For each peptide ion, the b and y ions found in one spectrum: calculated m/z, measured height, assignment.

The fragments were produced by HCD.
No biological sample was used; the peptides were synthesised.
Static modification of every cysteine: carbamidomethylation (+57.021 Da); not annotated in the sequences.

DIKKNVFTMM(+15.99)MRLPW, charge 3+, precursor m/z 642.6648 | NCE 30
[205.097,24] [y1]
[229.118,13] [b2]
[302.150,100] [y2]
[349.713,2] [b6(2+)]
[357.213,2] [b3]
[415.234,6] [y3]
[423.248,6] [b7(2+)]
[425.209,7] [y6(2+)]
[473.771,5] [b8(2+)]
[485.308,4] [b4]
[490.729,3] [y7(2+)]
[539.292,3] [b9(2+)]
[541.253,3] [y8(2+)]
[571.335,13] [y4]
[599.351,5] [b5]
[698.420,9] [b6]
[702.376,5] [y5]
[756.380,20] [b12(2+)]
[812.922,36] [b13(2+)]
[845.488,6] [b7]
[849.411,49] [y6]
[861.449,3] [b14(2+)]
[946.536,4] [b8]
[980.451,22] [y7]
[1077.576,2] [b9]
[1081.499,18] [y8]
[1228.568,2] [y9]

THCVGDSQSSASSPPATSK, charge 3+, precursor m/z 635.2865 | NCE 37
[147.113,8] [y1]
[234.145,7] [y2]
[239.114,32] [b2]
[300.671,10] [y6(2+)]
[335.193,11] [y3]
[335.634,4] [b6(2+)]
[379.150,14] [b7(2+)]
[399.145,24] [b3]
[443.180,5] [b8(2+)]
[486.696,3] [b9(2+)]
[498.213,15] [b4]
[503.282,26] [y5]
[555.234,9] [b5]
[600.335,100] [y6]
[670.261,29] [b6]
[687.367,22] [y7]
[774.399,29] [y8]
[845.436,15] [y9]
[885.352,8] [b8]
[932.468,10] [y10]
[972.384,4] [b9]
[1019.500,7] [y11]

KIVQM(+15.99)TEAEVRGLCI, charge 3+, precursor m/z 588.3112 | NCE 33
[132.102,95] [y1]
[242.186,27] [b2]
[292.133,46] [y2]
[308.678,14] [b5(2+)]
[341.255,43] [b3]
[469.313,24] [b4]
[616.349,16] [b5]
[618.339,32] [y5]
[651.348,11] [b11(2+)]
[679.858,22] [b12(2+)]
[717.408,62] [y6]
[736.401,43] [b13(2+)]
[816.416,38] [b14(2+)]
[846.450,62] [y7]
[917.487,100] [y8]
[1046.530,24] [y9]

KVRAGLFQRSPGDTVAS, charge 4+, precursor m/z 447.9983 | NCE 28
[106.050,58] [y1]
[177.087,30] [y2]
[313.211,1] [b6(2+)]
[386.745,2] [b7(2+)]
[433.254,1] [b12(3+)]
[471.597,26] [b13(3+)]
[505.279,71] [b14(3+)]
[538.302,4] [b15(3+)]
[561.981,3] [b16(3+)]
[572.341,2] [b10(2+)]
[649.378,2] [b12(2+)]
[706.891,50] [b13(2+)]
[757.415,100] [b14(2+)]
[806.950,31] [b15(2+)]

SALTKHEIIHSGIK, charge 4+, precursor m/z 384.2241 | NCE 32
[147.113,64] [y1]
[159.076,48] [b2]
[260.197,7] [y2]
[271.158,19] [y5(2+)]
[272.160,4] [b3]
[317.218,21] [y3]
[327.700,8] [y6(2+)]
[345.198,6] [y9(3+)]
[387.896,5] [y10(3+)]
[404.250,86] [y4]
[421.579,17] [y11(3+)]
[440.748,3] [b8(2+)]
[448.764,3] [y8(2+)]
[459.273,13] [y12(3+)]
[482.952,3] [y13(3+)]
[517.293,100] [y9(2+)]
[541.309,74] [y5]
[565.819,2] [b10(2+)]
[581.341,18] [y10(2+)]
[609.336,20] [b11(2+)]
[631.864,26] [y11(2+)]
[638.362,3] [b6]
[654.393,35] [y6]
[688.406,3] [y12(2+)]
[767.477,27] [y7]
[880.489,2] [b8]
[896.520,34] [y8]
[1033.579,14] [y9]